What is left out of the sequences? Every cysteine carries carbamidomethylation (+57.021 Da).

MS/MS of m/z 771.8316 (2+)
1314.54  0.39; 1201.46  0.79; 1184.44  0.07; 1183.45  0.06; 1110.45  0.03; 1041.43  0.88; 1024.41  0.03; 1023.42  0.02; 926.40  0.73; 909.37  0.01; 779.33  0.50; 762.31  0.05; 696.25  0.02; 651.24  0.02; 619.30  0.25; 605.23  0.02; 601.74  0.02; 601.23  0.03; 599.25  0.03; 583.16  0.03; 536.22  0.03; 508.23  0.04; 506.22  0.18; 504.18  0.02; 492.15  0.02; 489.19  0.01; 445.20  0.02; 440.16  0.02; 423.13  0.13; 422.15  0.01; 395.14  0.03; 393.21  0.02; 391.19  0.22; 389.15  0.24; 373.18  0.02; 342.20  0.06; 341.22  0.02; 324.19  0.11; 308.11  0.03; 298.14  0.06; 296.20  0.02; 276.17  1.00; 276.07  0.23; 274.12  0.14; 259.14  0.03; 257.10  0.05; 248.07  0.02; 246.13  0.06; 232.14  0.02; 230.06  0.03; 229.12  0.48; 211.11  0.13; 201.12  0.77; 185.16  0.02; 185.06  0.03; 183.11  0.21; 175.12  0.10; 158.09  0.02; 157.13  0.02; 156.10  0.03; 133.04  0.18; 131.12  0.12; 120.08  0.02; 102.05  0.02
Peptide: EVLCDFCLDDTR [99%]
Mods: only the fixed ones
Chemical formula: C63H99N17O24S2
Theoretical neutral mass: 1541.6490 Da
Error: -0.2 ppm
Share of listed intensity explained: 90%
Bond coverage: 10 of 11
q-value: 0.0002
Stretches of unproven order: E1-V2
Annotated peaks: 102.05 = a1; 120.08 = imm(F); 133.04 = imm(C(cam)); 158.09 = y1-NH3; 175.12 = y1; 201.12 = a2; 211.11 = b2-H2O; 229.12 = b2; 246.13 = LC-CO internal; 248.07 = CD-CO internal; 259.14 = y2-NH3; 274.12 = LC internal; 276.07 = CD internal; 276.17 = y2; 308.11 = FC internal; 324.19 = b3-H2O; 342.20 = b3; 373.18 = y3-H2O; 389.15 = LCD internal; 391.19 = y3; 423.13 = CDF internal; 489.19 = y4-NH3; 504.18 = CLDD internal; 506.22 = y4; 536.22 = LCDF internal; 583.16 = CDFC internal; 599.25 = b5-H2O; 601.23 = y9 2+; 619.30 = y5; 762.31 = y6-NH3; 779.33 = y6; 909.37 = y7-NH3; 926.40 = y7; 1023.42 = y8-H2O; 1024.41 = y8-NH3; 1041.43 = y8; 1183.45 = y9-H2O; 1184.44 = y9-NH3; 1201.46 = y9; 1314.54 = y10

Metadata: Conditions of this sample: material: cells. Proteins were subjected to digestion with trypsin. What were the spectra measured on? Orbitrap Fusion Lumos.